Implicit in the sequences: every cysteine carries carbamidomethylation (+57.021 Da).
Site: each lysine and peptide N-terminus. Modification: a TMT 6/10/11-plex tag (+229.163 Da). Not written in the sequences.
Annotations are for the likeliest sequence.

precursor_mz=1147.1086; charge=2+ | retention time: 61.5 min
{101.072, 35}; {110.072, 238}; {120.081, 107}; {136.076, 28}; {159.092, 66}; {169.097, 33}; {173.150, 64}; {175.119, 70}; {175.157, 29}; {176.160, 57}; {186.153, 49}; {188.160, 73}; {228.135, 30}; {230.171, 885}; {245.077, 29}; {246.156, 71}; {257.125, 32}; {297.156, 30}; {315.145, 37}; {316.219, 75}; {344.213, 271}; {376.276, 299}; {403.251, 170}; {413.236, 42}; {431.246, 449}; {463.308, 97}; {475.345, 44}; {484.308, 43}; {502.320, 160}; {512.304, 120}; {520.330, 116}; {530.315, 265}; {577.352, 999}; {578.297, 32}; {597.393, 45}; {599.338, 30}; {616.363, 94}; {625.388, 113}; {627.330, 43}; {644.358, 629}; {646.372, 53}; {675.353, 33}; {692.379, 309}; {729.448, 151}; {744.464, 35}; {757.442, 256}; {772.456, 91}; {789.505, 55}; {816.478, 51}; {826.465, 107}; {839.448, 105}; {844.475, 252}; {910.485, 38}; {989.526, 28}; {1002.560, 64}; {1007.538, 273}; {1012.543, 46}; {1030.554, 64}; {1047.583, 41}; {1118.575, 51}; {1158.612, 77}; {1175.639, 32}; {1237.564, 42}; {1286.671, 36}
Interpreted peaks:
376.276	y1
463.308	y2
520.330	y3
577.352	y4
692.379	y5
839.448	y6
910.485	y7
1007.538	y8
344.213	b1
431.246	b2
530.315	b3
644.358	b4
757.442	b5
844.475	b6
1030.554	b7
1158.612	b8
1286.671	b9
675.353	y5-17
989.526	y8-18
1118.575	y9-17
413.236	b2-18
512.304	b3-18
627.330	b4-17
826.465	b6-18
1012.543	b7-18
316.219	a1
403.251	a2
502.320	a3
616.363	a4
729.448	a5
816.478	a6
1002.560	a7
169.097	int(PA)
228.135	int(NL)
257.125	int(QQ)
297.156	int(QPA)
315.145	int(WQ)
101.072	imm(Q)
120.081	imm(F)
159.092	imm(W)
230.171	cleaved tag
Suggested sequence: NSVNLSWQQPAFDGGSK 0.99
Formula: C96[13C]8H159N25[15N]2O31
Mass error: +5.3 ppm
Share of listed intensity explained: 84%
Bonds covered: 16 of 16
Neutral mass: 2292.203 Da
Order not shown by the fragments: none

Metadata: Species sampled: Mus musculus. Recorded for this sample: material: skeletal muscle. Protease for the digest: trypsin. The data come from Q Exactive HF.